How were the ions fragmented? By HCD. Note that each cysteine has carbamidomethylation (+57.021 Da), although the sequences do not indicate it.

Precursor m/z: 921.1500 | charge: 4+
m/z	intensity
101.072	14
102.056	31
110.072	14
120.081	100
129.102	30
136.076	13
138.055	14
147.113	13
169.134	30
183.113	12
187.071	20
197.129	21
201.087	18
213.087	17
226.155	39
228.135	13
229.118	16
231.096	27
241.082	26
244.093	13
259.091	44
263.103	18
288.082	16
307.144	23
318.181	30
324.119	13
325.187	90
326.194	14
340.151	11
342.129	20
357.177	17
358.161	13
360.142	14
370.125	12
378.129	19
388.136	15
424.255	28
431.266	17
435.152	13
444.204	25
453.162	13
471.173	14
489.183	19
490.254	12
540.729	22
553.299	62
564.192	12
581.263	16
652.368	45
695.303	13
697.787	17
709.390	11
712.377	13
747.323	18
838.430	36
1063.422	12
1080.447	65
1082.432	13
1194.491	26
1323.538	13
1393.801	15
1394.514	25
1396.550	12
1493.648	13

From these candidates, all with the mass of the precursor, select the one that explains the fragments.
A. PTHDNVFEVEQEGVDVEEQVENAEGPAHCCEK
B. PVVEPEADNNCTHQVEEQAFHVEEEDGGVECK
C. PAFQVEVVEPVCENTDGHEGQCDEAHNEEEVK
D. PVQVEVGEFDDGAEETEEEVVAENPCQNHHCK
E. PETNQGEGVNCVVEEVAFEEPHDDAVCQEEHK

D: PVQVEVGEFDDGAEETEEEVVAENPCQNHHCK. b and y ions matched in the spectrum: 1 for A, 3 for B, 1 for C, 19 for D and 1 for E.

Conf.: 0.99
Peak annotations:
| m/z | ion |
|---|---|
| 147.113 | y1 |
| 307.144 | y2 |
| 444.204 | y3 |
| 581.263 | y4 |
| 695.303 | y5 |
| 1080.447 | y8 |
| 540.729 | y8++ |
| 1194.491 | y9 |
| 1323.538 | y10 |
| 697.787 | y11++ |
| 1493.648 | y12 |
| 747.323 | y12++ |
| 197.129 | b2 |
| 325.187 | b3 |
| 424.255 | b4 |
| 553.299 | b5 |
| 652.368 | b6 |
| 709.390 | b7 |
| 838.430 | b8 |
| 129.102 | y1-H2O |
| 1063.422 | y8-NH3 |
| 169.134 | a2 |
| 187.071 | int GE |
| 201.087 | int AE |
| 213.087 | int ET-H2O |
| 228.135 | int VQ |
| 229.118 | int VE |
| 231.096 | int ET |
| 241.082 | int EE-H2O |
| 244.093 | int EN |
| 259.091 | int EE |
| 263.103 | int FD |
| 288.082 | int DDG |
| 340.151 | int EEV-H2O |
| 342.129 | int EET-H2O |
| 357.177 | int QVE |
| 358.161 | int EEV |
| 360.142 | int EET |
| 370.125 | int EEE-H2O |
| 378.129 | int FDD |
| 388.136 | int EEE |
| 435.152 | int FDDG |
| 489.183 | int EETE |
| 101.072 | Q immonium |
| 102.056 | E immonium |
| 110.072 | H immonium |
| 120.081 | F immonium |